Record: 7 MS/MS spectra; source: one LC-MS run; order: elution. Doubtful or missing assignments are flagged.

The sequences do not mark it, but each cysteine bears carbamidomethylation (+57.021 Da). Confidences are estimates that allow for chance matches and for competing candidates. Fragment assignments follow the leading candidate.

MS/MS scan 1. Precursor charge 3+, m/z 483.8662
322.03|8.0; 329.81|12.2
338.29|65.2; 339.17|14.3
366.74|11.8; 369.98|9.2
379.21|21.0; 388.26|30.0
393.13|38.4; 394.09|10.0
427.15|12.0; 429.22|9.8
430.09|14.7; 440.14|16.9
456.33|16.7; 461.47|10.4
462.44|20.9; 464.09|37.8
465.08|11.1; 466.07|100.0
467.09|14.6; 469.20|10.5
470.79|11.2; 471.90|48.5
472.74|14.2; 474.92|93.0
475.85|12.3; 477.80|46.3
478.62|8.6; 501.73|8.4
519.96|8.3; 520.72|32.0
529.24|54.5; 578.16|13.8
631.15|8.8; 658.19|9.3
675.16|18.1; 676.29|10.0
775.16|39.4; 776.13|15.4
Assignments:
* 322.03 = y2 +M(ox)R
* 393.13 = y3 +A
* 464.09 = y4 +A
* 578.16 = y5 +N
* 675.16 = y6 +P
* 338.29 = y6^2
* 366.74 = y7^2 +G
* 631.15 = b6
* 775.16 = b8 +SG
* 388.26 = b8^2
* 529.24 = b11^2 +PNA
* 658.19 = y6-NH3
* 379.21 = b8-H2O^2
* 477.80 = precursor-H2O^3
* 394.09 = y3 isotope
* 465.08 = y4 isotope
* 676.29 = y6 isotope
* 776.13 = b8 isotope
Peptide candidates:
* DAHSGM(diox)SGPNAAM(ox)R: 80%
* another sequence or form: 20%
Precursor neutral mass: 1448.577 Da

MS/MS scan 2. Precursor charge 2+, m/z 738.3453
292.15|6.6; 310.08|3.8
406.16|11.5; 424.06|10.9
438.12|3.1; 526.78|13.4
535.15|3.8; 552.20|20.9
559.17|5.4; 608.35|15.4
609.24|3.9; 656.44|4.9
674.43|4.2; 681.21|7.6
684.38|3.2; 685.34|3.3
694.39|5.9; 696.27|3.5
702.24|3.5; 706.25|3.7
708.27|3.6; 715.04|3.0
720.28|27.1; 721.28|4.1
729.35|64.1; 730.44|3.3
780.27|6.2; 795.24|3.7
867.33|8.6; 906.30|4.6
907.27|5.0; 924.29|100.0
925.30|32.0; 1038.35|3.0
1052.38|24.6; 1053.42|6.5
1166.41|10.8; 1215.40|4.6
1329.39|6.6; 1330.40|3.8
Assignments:
* 310.08 = y2 +YK
* 438.12 = y4 +GA
* 681.21 = y6 +EN
* 780.27 = y7 +V
* 867.33 = y8 +S
* 924.29 = y9 +G
* 1052.38 = y10 +K
* 526.78 = y10^2
* 1215.40 = y11 +Y
* 608.35 = y11^2
* 424.06 = b3 +M(diox)PY
* 696.27 = b6 +KGS
* 795.24 = b7 +V
* 1038.35 = b9 +EN
* 1166.41 = b11 +GA
* 1329.39 = b12 +Y
* 292.15 = y2-H2O
* 406.16 = b3-H2O
* 552.20 = y5 or b4
* 729.35 = precursor-H2O^2
* 925.30 = y9 isotope
* 1053.42 = y10 isotope
* 1330.40 = b12 isotope
Peptide candidates:
* M(diox)PYKGSVENGAYK: 90%
Modified residues: dioxidation on M1; Intensity explained: 80%; Precursor neutral mass: 1474.676 Da; Stretches of unproven order: M1-P2, E8-N9, G10-A11

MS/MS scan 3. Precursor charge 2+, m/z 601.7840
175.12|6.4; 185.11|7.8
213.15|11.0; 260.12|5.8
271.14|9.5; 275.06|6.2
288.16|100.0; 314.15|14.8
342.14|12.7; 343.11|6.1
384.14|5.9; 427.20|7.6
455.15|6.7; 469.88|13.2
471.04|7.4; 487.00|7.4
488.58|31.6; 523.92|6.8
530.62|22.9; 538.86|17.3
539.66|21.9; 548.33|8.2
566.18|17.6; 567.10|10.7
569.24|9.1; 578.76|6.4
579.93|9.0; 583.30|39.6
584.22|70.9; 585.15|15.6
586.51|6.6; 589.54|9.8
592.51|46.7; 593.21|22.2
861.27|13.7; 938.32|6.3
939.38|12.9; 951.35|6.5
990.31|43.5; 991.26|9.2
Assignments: none made
Peptide candidates: no reliable match
Precursor neutral mass: 1201.553 Da

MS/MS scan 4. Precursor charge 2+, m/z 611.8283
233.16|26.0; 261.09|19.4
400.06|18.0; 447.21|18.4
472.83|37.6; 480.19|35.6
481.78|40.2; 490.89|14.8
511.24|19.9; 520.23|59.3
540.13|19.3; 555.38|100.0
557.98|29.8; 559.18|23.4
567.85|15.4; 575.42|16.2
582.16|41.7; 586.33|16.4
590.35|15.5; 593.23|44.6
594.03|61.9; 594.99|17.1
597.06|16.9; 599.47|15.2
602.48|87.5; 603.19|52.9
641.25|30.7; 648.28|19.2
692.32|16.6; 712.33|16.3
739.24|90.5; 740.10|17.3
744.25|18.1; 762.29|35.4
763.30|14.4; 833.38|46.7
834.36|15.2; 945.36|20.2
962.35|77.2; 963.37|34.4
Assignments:
* 520.23 = y4
* 648.28 = y5 +K
* 762.29 = y6 +N
* 833.38 = y7 +A
* 962.35 = y8 +E
* 481.78 = y8^2
* 555.38 = y9^2 +F
* 261.09 = b2 +IF
* 233.16 = a2
* 945.36 = b8-H2O or y8-NH3
* 602.48 = precursor-H2O^2
* 763.30 = y6 isotope
* 834.36 = y7 isotope
Peptide candidates:
* IFEANKP(ox)M(ox)LK: 75%
* another sequence or form: 25%
Precursor neutral mass: 1221.642 Da

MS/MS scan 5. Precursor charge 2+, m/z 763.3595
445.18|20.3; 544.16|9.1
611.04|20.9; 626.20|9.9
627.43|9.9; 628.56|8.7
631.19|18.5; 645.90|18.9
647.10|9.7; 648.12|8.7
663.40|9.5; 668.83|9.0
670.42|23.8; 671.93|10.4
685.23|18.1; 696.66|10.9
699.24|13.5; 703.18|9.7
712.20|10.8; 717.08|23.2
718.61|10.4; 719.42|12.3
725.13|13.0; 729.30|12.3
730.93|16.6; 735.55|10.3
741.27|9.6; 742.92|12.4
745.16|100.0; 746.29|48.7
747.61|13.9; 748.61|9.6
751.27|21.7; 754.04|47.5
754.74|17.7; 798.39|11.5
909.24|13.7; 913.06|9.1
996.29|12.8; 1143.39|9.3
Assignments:
* 445.18 = y4
* 544.16 = y5 +V
* 631.19 = y6 +S
* 746.29 = y7 +D
* 909.24 = y8 +Y
* 996.29 = y9 +S
* 1143.39 = y10 +F
* 645.90 = y11^2 +F
* 754.04 = precursor-H2O^2
Peptide candidates:
* AYFFSYDSVAQAR isolated at M+1: 99%
Modified residues: none; Intensity explained: 29%; Precursor neutral mass: 1524.704 Da (M+1 peak); Stretches of unproven order: A1-Y2, A10-R13

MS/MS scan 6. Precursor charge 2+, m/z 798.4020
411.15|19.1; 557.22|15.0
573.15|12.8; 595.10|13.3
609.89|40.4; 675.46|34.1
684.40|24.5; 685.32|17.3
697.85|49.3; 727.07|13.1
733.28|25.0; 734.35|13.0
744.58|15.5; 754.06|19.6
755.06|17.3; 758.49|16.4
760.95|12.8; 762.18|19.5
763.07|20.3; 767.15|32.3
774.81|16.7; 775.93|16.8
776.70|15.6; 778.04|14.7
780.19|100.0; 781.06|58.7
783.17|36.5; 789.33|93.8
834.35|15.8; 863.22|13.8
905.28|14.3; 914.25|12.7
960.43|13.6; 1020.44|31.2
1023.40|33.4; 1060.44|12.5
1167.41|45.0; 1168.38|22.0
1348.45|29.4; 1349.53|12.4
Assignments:
* 573.15 = y5
* 733.28 = y6 +C
* 834.35 = y7 +T
* 905.28 = y8 +A
* 1020.44 = y9 +D
* 1167.41 = y10 +F
* 684.40 = y12^2 +TV
* 762.18 = b7
* 863.22 = b8 +T
* 1023.40 = b9 +C
* 1348.45 = b12 +P(ox)LV
* 411.15 = b4-H2O
* 789.33 = precursor-H2O^2
* 734.35 = y6 isotope
* 1168.38 = y10 isotope
* 1349.53 = b12 isotope
Peptide candidates:
* DLTVFDATCP(ox)LVTK: 70%
* another sequence or form: 30%
Precursor neutral mass: 1594.789 Da

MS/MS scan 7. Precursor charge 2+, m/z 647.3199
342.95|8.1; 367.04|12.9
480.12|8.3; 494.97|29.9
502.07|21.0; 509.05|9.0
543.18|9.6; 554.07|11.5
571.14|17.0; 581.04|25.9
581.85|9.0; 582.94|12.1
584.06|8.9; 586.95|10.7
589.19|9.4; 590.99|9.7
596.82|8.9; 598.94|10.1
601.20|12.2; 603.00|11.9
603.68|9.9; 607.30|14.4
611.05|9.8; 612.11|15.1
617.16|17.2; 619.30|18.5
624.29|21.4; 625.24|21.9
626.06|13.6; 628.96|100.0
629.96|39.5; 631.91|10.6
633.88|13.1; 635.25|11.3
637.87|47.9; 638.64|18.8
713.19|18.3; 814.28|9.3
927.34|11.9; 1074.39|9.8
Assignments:
* 367.04 = y3 +FSN
* 480.12 = y4 +L
* 581.04 = y5 +T
* 342.95 = b3 +NDI
* 713.19 = b7
* 814.28 = b8 +T
* 927.34 = b9 +L
* 1074.39 = b10 +F
* 635.25 = y6-NH3
* 624.29 = b6-H2O
* 625.24 = b6-NH3
* 637.87 = precursor-H2O^2
* 581.85 = y5 isotope
Peptide candidates:
* NDIEGLATLFSN: 75%
* another sequence or form: 25%
Precursor neutral mass: 1292.625 Da

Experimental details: The sample was taken from Escherichia coli. The study asks how formylation or acetylation of initiator methionines affects their oxidation and their enzymatic reduction by methionine sulfoxide reductases. These two runs appear to be in vitro assays of a formylated MobB N-terminal substrate reduced by MsrA or by MsrB. The sample: method: C18 nanoLC, Orbitrap Fusion Lumos, positive mode, DDA CID. Peptides were generated by digestion with trypsin. Fragmentation method: CID. Fragments were measured at unit resolution, so match them within 0.5 m/z.